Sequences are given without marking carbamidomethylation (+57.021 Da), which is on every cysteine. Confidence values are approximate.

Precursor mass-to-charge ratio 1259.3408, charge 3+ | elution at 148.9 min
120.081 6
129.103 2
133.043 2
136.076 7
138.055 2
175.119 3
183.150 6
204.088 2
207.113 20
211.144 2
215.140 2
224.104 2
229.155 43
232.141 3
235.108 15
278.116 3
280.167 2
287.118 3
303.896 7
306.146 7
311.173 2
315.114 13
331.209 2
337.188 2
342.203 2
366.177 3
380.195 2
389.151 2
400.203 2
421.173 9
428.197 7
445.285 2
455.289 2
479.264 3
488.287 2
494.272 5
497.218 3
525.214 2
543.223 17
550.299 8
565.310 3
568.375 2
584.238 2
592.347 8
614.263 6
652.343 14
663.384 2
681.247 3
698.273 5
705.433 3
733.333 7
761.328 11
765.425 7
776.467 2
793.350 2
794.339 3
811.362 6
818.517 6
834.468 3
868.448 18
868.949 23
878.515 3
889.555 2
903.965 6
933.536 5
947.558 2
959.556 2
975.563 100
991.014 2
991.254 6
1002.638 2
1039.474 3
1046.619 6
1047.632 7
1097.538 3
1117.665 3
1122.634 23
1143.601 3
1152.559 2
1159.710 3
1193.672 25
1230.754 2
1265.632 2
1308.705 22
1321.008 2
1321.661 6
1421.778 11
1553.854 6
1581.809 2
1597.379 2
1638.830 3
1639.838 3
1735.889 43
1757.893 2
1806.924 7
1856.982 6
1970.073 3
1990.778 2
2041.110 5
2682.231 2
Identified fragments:
m/z 175.119: y1 +R
m/z 232.141: y2 +G
m/z 331.209: y3 +V
m/z 494.272: y4 +Y
m/z 565.310: y5 +A
m/z 652.343: y6 +S
m/z 765.425: y7 +L
m/z 878.515: y8 +L
m/z 975.563: y9 +P
m/z 488.287: y9^2
m/z 1122.634: y10 +F
m/z 1193.672: y11 +A
m/z 1308.705: y12 +D
m/z 1421.778: y13 +L
m/z 1581.809: y14 +C
m/z 1638.830: y15 +G
m/z 1735.889: y16 +P
m/z 868.448: y16^2
m/z 1806.924: y17 +A
m/z 903.965: y17^2
m/z 235.108: b2 +SF
m/z 306.146: b3 +A
m/z 421.173: b4 +D
m/z 584.238: b5 +Y
m/z 698.273: b6 +N
m/z 811.362: b7 +L
m/z 1039.474: b9 +LD
m/z 1152.559: b10 +L
m/z 1265.632: b11 +L
m/z 1856.982: b16
m/z 1970.073: b17 +L
m/z 2041.110: b18 +A
m/z 681.247: b6-NH3
m/z 793.350: b7-H2O
m/z 794.339: b7-NH3
m/z 207.113: a2
m/z 183.150: internal PL-CO
m/z 211.144: internal PL
m/z 278.116: internal YN
m/z 315.114: internal PGC
m/z 342.203: internal LLD
m/z 366.177: internal HEV
m/z 380.195: internal IHE
m/z 389.151: internal CLD
m/z 428.197: internal PGCL
m/z 455.289: internal LLDL
m/z 479.264: internal IHEV
m/z 543.223: internal PGCLD
m/z 614.263: internal PGCLDA
m/z 120.081: Imm-F
m/z 133.043: Imm-C(cam)
m/z 136.076: Imm-Y
m/z 868.949: y16^2 isotope
m/z 1639.838: y15 isotope
Best match: SFADYNLLDLLLIHEVLAPGCLDAFPLLSAYVGR, probability 99%
Formula: C176H271N41O49S
Precursor mass error: +8.2 ppm
Matched intensity: 72%
Backbone bonds with an ion: 27 of 33
Protein match: Glutathione S-transferase P (GSTP1, P09211)
Location: 150-183
Protein's organism: Homo sapiens
Stretches of unproven order: S1-F2, L8-D9, L12-V16

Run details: The biological material was derived from Homo sapiens. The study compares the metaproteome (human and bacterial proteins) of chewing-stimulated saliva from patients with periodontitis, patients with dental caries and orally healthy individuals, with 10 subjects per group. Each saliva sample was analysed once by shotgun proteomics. The sample: material: stimulated saliva; extract: LysC and trypsin digest; method: nano-LC C18 reversed phase, Q Exactive HF, top12 DDA HCD. Fragmentation was carried out by HCD.